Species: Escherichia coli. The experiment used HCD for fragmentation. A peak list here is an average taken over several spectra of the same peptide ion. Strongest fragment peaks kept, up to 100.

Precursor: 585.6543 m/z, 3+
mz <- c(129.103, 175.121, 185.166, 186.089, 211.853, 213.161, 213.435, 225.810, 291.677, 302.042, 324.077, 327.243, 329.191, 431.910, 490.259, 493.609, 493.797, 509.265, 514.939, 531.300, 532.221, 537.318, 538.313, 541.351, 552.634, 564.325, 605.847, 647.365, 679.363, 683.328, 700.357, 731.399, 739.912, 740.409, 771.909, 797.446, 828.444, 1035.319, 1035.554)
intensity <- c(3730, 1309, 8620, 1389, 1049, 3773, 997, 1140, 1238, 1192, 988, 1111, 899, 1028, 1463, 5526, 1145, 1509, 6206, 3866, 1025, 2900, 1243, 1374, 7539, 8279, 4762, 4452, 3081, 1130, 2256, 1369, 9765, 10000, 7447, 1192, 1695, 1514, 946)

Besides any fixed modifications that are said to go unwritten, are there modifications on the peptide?
Yes, report oxidation on M5.

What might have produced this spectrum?
VLGQM[Oxidation]HSLYKPRPGR (near certain)

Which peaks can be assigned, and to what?
y1 at 175.121; a2 at 185.166; b2 at 213.161; y5++ at 291.677; y3 at 329.191; y8++ at 493.797; y13+++ at 514.939; y9++ at 537.318; y14+++ at 552.634; parent-CH4SO+++ at 564.325; y10++ at 605.847; y11-CH4SO++ at 647.365; y11++ at 679.363; y13-CH4SO++ at 739.912; y13-CH4SO++ isotope at 740.409; y13++ at 771.909; y14++ at 828.444